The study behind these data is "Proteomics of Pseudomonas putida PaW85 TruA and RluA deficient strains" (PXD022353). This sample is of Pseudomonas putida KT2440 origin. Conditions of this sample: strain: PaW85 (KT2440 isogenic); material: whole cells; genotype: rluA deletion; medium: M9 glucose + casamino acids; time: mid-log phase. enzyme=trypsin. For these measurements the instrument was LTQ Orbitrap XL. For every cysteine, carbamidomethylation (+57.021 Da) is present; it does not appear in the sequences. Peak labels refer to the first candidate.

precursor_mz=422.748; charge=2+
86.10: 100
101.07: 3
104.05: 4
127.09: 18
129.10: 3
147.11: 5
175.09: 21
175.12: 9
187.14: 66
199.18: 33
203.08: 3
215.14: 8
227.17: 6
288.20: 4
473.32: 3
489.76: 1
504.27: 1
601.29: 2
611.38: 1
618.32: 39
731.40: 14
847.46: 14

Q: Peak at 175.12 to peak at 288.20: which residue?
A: A residue mass of 113.08, that of leucine or isoleucine (L/I), matches the observed gap of 113.08.

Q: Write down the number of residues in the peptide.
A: Number of residues: 7.

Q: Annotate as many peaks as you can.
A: {"175.12": "y_1", "288.20": "y_2", "504.27": "y_4", "618.32": "y_5", "731.40": "y_6", "227.17": "b_2", "601.29": "y_5-NH3", "199.18": "a_2", "86.10": "imm. L/I"}

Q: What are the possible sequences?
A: ILNSELR, probability 95%

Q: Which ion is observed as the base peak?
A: The peak at m/z 86.10 is assigned to imm. L/I, which represents the immonium ion of leucine or isoleucine.

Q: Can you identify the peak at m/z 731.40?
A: At m/z 731.40 the ion is y_6, which denotes the last 6 residues (LNSELR), charge 1+.

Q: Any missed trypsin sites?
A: Zero.

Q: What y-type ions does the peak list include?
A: y1, y2, y4, y5 and y6.